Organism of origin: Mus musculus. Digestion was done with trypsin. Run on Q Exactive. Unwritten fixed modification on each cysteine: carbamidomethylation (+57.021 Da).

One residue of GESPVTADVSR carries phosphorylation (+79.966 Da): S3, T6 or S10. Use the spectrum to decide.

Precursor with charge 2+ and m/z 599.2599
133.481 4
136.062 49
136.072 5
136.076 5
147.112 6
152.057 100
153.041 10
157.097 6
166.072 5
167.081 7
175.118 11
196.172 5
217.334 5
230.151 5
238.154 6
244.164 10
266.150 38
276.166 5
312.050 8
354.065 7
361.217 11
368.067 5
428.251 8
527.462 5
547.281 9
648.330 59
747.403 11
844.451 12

Judged by y6 at 648.330, y7 at 747.403 and y8 at 844.451, the fit is to S3 and not to T6. Putting the modification on S3 matches y6 at 648.330, y7 at 747.403 and y8 at 844.451; putting it on S10 does not. The site is S3, and the peptide is written GES[+79.9663]PVTADVSR.

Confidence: 99%
Peak annotations: y1 = 175.118, b3 = 354.065, y3 = 361.217, y5 = 547.281, y6 = 648.330, y7 = 747.403, y8 = 844.451